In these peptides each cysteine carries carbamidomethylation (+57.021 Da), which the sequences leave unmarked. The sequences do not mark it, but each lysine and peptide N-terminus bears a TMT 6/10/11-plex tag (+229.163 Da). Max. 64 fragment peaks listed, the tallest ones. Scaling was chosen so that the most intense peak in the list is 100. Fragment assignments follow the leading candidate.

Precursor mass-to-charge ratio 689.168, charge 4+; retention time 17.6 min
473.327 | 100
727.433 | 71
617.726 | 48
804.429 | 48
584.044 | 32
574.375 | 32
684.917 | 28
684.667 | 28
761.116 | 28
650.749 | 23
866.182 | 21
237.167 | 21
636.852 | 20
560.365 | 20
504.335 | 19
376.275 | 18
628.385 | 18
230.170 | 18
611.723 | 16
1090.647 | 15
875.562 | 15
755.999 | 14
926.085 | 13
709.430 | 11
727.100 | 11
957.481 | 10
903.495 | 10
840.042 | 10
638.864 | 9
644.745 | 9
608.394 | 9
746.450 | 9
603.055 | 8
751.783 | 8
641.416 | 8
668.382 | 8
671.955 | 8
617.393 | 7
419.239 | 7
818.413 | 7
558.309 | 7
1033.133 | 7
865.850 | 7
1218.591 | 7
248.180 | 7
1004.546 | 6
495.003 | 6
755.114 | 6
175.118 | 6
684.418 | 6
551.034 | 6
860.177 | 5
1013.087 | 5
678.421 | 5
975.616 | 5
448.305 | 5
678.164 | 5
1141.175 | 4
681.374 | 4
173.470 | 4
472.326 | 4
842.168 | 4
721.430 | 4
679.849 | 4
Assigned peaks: 230.170 (cleaved tag) | 237.167 (y2++) | 376.275 (y1+) | 448.305 (b6+++) | 473.327 (y2+) | 504.335 (b8+++) | 560.365 (b10+++) | 574.375 (y3+) | 584.044 (b11+++) | 617.726 (b12+++) | 628.385 (b4+) | 650.749 (b13+++) | 671.955 (b6++) | 684.667 (parent-H2O++++) | 684.917 (parent-NH3++++) | 709.430 (y14+++) | 727.433 (b15+++) | 755.999 (b8++) | 761.116 (b16+++) | 804.429 (y5+) | 840.042 (b10++) | 875.562 (b11++) | 903.495 (y6+) | 926.085 (b12++) | 975.616 (b13++) | 1004.546 (y7+) | 1033.133 (b14++) | 1090.647 (b15++) | 1141.175 (b16++)
Assignment: GILDKKPAPAATVDDTPK
Certainty: confident, 99%
Formula: C113[13C]16H217N25[15N]4O35; Matched intensity: 72%; Species: Chaetomium thermophilum; Precursor neutral mass: 2752.643 Da; Residues whose order the peaks leave open: G1-D4, P7-A8, P9-A10

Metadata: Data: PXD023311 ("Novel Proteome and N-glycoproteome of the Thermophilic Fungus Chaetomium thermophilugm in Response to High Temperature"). Organism of origin: Thermochaetoides thermophila. The sample: strain: CGMCC 3.17990; material: mycelium; medium: CCM medium; time: 3 days growth; temperature: 30, 50 and 55 °C mixed in one TMT set; fraction: 11. Peptides were produced with trypsin as the protease. Spectra were recorded on Q Exactive Plus using HCD fragmentation.